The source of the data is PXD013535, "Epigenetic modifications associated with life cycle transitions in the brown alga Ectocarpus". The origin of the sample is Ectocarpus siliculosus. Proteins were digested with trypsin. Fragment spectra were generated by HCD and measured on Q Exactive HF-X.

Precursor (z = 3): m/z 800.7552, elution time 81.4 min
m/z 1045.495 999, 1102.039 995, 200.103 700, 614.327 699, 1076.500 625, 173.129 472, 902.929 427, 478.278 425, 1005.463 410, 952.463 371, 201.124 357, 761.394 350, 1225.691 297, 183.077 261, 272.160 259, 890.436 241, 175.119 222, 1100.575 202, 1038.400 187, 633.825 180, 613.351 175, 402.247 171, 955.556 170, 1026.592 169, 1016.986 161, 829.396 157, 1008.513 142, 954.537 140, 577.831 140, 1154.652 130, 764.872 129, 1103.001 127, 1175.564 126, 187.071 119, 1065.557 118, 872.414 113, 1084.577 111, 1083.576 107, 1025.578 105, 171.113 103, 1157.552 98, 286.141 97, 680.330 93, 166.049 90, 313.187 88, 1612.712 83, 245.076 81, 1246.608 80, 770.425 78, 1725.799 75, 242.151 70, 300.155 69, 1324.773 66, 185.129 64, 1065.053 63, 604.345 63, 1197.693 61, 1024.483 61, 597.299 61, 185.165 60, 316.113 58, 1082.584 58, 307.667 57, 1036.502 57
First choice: SIALTIRAEAQAVADEFPDQVR
Confidence: very strong
Precursor error: -0.3 ppm; Share of listed intensity explained: 58%; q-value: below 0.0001; From protein: Uncharacterized protein (Esi_0103_0021, D8LCE7)
Peak annotations: internal-AQ (200.103) | y5 (614.327) | y9 (1076.500) | a2 (173.129) | b9^2+ (478.278) | y8 (1005.463) | b2 (201.124) | y6 (761.394) | b12 (1225.691) | b3 (272.160) | y7 (890.436) | y1 (175.119) | y20^2+ (1100.575) | b12^2+ (613.351) | y3 (402.247) | b9 (955.556) | b10 (1026.592) | y18^2+ (1008.513) | b11^2+ (577.831) | b11 (1154.652) | y10 (1175.564) | internal-AD (187.071) | y19^2+ iso1 (1065.557) | internal-AV (171.113) | y10-H2O (1157.552) | internal-VAD (286.141) | internal-DE (245.076) | y11 (1246.608) | internal-AVA (242.151) | internal-IA (185.129) | y19^2+ (1065.053) | b12-H2O^2+ (604.345) | a12 (1197.693) | y5-NH3 (597.299) | internal-ADE (316.113) | y5^2+ (307.667)